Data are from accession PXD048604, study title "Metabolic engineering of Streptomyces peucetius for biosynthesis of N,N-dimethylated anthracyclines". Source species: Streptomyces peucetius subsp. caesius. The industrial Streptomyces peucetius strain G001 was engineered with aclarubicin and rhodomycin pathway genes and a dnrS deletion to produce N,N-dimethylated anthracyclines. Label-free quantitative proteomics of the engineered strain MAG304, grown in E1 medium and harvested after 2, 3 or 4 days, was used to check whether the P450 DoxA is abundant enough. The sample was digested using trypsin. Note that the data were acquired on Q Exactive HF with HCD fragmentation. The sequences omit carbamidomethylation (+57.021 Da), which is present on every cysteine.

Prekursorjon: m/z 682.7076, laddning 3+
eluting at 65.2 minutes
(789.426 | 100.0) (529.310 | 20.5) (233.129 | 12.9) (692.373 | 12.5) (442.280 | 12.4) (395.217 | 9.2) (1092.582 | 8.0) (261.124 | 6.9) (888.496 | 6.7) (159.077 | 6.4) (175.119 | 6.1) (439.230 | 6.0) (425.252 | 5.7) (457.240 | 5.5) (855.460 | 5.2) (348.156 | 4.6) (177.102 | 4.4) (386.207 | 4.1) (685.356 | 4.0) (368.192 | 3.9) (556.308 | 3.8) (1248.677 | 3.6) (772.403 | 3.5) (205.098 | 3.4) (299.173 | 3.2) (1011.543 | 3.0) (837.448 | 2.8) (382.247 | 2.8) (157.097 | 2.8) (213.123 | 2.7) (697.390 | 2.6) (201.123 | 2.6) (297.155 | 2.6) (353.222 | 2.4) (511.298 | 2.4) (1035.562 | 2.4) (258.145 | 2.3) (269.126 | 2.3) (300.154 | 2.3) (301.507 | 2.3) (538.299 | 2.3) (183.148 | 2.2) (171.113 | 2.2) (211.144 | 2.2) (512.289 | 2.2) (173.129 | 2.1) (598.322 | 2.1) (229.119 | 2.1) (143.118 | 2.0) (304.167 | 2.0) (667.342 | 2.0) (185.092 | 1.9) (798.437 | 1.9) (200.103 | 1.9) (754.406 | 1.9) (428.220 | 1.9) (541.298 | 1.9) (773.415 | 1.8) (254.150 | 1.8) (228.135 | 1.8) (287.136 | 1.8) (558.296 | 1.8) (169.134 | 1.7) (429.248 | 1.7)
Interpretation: SAVGAAVELGVGFVPYSPLGR (prob. 0.99)
Matched intensity: 91%; Bond coverage: 16 of 20; Measured neutral mass: 2045.101 Da; Residues the ladder does not order: S1-A2, G4-A5, P18-G20
Explained peaks: int(AV-CO) 143.118; int(VG) 157.097; b2 159.077; int(AV) 171.113; y1 175.119; int(GF-CO) 177.102; int(PL-CO) 183.148; int(SP) 185.092; int(GAA) 200.103; int(VE-CO) 201.123; int(GF) 205.098; int(PL) 211.144; int(AVG) 228.135; int(VE) 229.119; int(PY-CO) 233.129; b3 258.145; int(PY) 261.124; b4-H2O 297.155; int(AVGA) 299.173; int(AVE) 300.154; int(VGF) 304.167; int(PYS) 348.156; b5-H2O 368.192; b5 386.207; y7^2+ 395.217; y4-NH3 425.252; a6 429.248; b6-H2O 439.230; y4 442.280; b6 457.240; y5-H2O 511.298; y5-NH3 512.289; y5 529.310; b7-H2O 538.299; b7 556.308; int(PYSPL) 558.296; b8-H2O 667.342; b8 685.356; y6 692.373; y7-NH3 772.403; y7 789.426; b9 798.437; b10-H2O 837.448; b10 855.460; y8 888.496; b12 1011.543; y9 1035.562; y10 1092.582; y12 1248.677